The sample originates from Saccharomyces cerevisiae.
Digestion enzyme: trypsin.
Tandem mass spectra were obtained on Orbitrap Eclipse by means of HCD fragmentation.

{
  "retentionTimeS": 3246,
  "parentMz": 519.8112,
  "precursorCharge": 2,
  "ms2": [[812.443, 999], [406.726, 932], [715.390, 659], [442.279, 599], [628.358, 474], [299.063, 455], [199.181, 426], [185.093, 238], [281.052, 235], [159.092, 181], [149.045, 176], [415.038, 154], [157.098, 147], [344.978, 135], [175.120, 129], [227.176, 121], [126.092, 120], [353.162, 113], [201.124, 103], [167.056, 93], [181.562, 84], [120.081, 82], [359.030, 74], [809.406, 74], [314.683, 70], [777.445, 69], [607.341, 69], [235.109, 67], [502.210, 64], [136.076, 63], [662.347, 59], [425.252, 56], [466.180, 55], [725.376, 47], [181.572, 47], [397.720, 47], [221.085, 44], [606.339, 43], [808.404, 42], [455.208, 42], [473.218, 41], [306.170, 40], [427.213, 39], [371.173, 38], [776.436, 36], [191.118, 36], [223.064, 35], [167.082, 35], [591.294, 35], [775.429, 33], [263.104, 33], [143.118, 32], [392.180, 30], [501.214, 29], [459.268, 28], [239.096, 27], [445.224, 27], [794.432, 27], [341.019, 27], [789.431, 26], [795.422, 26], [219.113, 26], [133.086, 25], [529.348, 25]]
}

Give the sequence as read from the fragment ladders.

Since the precursor at m/z 519.8112 has charge 2+, its neutral mass is 1037.608 Da.

y series from the C-terminal end, starting value H2O + H+ (19.018):
y1 175.120: +156.102 = R
y ion 442.279: +267.159 = a gap, left open
y ion 628.358: +186.079 = W
y ion 715.390: +87.032 = S
y ion 812.443: +97.053 = P
Between the last y ion and the whole peptide (MH+): 226.17 = possibly L/I + L/I

Result: [gap 226.17]PSW[gap 267.159]R, incomplete where a mass is shown.

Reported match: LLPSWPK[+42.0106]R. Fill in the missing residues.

226.17 = LL (calculated 226.168)
267.159 = PK[+42.0106] (calculated 267.158)
Total: 1037.602 Da calculated, 1037.608 Da from the precursor.

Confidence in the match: firm
Labelled peaks: imm. K(ac)-NH3 126.092; imm. K(ac) 143.118; int(PS-CO) 157.098; imm. W 159.092; int(PS-H2O) 167.082; y1 175.120; int(PS) 185.093; a2 199.181; b2 227.176; y4-NH3++ 306.170; y4++ 314.683; int(PSW-H2O) 353.162; int(PSW) 371.173; y6-H2O++ 397.720; y6++ 406.726; y3-NH3 425.252; y3 442.279; y4 628.358; y5 715.390; y6-H2O 794.432; y6-NH3 795.422; y6 812.443